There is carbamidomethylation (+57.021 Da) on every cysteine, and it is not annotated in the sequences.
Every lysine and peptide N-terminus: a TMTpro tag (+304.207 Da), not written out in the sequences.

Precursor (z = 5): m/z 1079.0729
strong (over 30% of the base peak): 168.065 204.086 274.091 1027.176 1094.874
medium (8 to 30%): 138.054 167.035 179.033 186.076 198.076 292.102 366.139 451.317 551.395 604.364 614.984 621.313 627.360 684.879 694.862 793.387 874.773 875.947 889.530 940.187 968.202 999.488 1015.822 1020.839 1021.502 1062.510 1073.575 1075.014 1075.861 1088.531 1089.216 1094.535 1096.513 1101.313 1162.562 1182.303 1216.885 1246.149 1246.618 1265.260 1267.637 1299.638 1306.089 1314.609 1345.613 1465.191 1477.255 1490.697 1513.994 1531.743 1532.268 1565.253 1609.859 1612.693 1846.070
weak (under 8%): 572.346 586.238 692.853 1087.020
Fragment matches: no assignments
Likeliest peptide: no peptide assigned

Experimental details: The origin of the sample is Homo sapiens. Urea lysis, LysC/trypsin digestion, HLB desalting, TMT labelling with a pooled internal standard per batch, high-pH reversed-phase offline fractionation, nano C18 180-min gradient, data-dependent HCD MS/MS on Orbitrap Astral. Experimental condition: run type: fraction series; material: spinal cord tissue; extract: high-pH reversed-phase peptide fraction; fraction: 56. Enzymatic digestion was performed using trypsin. Instrument and fragmentation method: Orbitrap Astral, HCD.